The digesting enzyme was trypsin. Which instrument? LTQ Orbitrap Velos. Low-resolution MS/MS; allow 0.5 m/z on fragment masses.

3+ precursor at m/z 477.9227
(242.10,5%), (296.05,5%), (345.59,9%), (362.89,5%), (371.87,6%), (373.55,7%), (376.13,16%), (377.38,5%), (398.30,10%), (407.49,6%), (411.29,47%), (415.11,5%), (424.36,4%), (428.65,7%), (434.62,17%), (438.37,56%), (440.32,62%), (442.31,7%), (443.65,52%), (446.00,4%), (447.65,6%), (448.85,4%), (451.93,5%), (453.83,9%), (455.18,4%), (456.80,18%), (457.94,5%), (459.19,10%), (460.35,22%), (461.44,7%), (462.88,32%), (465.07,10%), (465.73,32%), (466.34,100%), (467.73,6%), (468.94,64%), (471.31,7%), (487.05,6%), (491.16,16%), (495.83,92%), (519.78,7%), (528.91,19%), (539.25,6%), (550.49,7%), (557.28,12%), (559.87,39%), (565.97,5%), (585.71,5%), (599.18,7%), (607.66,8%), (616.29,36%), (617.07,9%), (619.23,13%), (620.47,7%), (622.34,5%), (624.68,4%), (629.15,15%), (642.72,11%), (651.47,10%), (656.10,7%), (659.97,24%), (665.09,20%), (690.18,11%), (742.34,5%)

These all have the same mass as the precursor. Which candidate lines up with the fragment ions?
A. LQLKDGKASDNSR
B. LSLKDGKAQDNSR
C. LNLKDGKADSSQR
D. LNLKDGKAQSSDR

B, sequence LSLKDGKAQDNSR. Matching the b and y ions to the spectrum gives 9 for A, 19 for B, 4 for C and 5 for D.

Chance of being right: 99%
Annotated peaks: y6^2+ 345.59, y3 376.13, b8-H2O^2+ 398.30, y11^3+ 411.29, y8^2+ 438.37, y12^3+ 440.32, b4 442.31, b9^2+ 471.31, y4 491.16, y9^2+ 495.83, b10^2+ 528.91, b5-H2O 539.25, b5 557.28, y10^2+ 559.87, y11^2+ 616.29, y5 619.23, b12^2+ 629.15, y12^2+ 659.97, y6 690.18, b7 742.34